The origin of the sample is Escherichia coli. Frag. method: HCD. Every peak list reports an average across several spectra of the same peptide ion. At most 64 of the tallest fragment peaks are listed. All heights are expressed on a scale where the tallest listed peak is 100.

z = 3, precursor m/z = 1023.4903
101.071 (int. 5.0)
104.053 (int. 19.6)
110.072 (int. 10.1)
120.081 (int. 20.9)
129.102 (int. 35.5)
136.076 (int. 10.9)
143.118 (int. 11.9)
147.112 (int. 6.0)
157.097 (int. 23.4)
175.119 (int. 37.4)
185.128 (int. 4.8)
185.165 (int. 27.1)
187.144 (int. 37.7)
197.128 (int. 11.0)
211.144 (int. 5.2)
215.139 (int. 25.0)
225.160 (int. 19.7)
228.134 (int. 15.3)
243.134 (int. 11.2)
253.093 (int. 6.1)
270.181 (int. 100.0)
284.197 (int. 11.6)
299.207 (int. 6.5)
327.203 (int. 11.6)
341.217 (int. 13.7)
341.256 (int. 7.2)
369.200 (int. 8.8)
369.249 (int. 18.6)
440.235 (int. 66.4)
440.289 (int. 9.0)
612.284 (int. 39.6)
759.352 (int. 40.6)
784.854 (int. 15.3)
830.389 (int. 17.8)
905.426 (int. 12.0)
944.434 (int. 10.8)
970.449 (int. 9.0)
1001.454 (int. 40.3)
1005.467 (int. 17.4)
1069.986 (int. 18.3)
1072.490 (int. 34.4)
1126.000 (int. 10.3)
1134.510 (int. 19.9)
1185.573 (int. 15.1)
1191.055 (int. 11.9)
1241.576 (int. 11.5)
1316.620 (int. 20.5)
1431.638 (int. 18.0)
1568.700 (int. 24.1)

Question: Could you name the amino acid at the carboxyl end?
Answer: R, arginine.

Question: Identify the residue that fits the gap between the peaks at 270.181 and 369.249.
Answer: That is a gap of 99.068, so it matches valine (V) (residue mass 99.068).

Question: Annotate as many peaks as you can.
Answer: 175.12 (y1); 369.20 (y3); 440.24 (y4); 612.28 (y6); 759.35 (y7); 830.39 (y8); 944.43 (y9); 1001.45 (y10); 1072.49 (y11); 1185.57 (y12); 1316.62 (y13); 1431.64 (y14); 1568.70 (y15); 784.85 (y15 2+); 905.43 (y18 2+); 1005.47 (y20 2+); 1069.99 (y21 2+); 1134.51 (y22 2+); 1191.06 (y23 2+); 1241.58 (y24 2+); 157.10 (b2); 270.18 (b3); 369.25 (b4); 440.29 (b5); 1126.00 (y22-NH3 2+); 129.10 (a2); 341.26 (a4); 185.13 (internal LA); 187.14 (internal TL-CO); 197.13 (internal TL-H2O); 215.14 (internal TL); 243.13 (internal LE); 253.09 (internal HD); 284.20 (internal IVA); 104.05 (imm M); 110.07 (imm H); 120.08 (imm F)

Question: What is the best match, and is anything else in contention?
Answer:
1. GVIVAM[Oxidation]TLEEAEAAVHDMLAGNAFGDAGHR (prob. 99%)

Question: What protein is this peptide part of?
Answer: Phosphoribosylamine--glycine ligase (purD, P15640), residues 154 to 183.

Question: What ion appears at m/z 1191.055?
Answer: That's y23 2+ at m/z 1191.055, in other words the last 23 residues (LEEAEAAVHDMLAGNAFGDAGHR), charge 2+.